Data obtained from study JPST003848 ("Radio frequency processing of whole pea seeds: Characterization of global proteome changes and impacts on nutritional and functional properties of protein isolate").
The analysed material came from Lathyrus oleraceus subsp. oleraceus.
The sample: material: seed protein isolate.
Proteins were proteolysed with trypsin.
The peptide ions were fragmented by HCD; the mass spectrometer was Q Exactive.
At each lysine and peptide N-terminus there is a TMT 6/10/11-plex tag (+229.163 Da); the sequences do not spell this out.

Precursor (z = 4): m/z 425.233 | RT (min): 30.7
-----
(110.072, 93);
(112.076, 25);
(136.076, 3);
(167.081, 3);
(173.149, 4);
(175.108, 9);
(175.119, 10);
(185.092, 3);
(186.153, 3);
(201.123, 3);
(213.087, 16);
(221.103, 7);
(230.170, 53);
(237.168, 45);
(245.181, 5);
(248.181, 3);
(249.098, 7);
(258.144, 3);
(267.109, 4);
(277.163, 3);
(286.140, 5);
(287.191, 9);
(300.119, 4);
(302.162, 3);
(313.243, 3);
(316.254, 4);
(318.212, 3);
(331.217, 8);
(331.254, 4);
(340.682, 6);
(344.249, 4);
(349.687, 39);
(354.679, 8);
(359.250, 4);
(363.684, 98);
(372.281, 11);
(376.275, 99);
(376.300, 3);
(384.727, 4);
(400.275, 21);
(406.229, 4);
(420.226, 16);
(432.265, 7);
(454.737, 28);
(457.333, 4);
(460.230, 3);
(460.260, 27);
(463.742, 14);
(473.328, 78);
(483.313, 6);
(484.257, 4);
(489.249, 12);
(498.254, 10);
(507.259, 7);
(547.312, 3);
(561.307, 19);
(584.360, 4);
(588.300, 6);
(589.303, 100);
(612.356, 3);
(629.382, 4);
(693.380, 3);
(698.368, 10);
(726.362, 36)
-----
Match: TEEHLSSPDPK
Assignment confidence: very high
Modified residues: only the fixed ones
Formula: C68[13C]8H122N16[15N]2O25
Intensity explained: 76%
Backbone bonds with an ion: 9 of 10
Protein: TMEM205-like domain-containing protein (KIW84_074683, A0A9D4ZYX6)
Protein's organism: Pisum sativum
Measured neutral mass: 1696.903 Da
Order taken from the database: P8-D9
Explained peaks: 376.275 = y1 +K, 473.328 = y2 +P, 237.168 = y2²⁺, 331.217 = b1 +T, 460.260 = b2 +E, 589.303 = b3 +E, 726.362 = b4 +H, 363.684 = b4²⁺, 420.226 = b5²⁺ +L, 463.742 = b6²⁺ +S, 507.259 = b7²⁺ +S, 359.250 = y1-NH3, 354.679 = b4-H2O²⁺, 454.737 = b6-H2O²⁺, 498.254 = b7-H2O²⁺, 432.265 = a2, 561.307 = a3, 698.368 = a4, 167.081 = internal SP-H2O, 185.092 = internal SP, 201.123 = internal LS, 213.087 = internal PD, 249.098 = internal EH-H2O, 267.109 = internal EH, 300.119 = internal SPD, 110.072 = imm(H), 230.170 = cleaved tag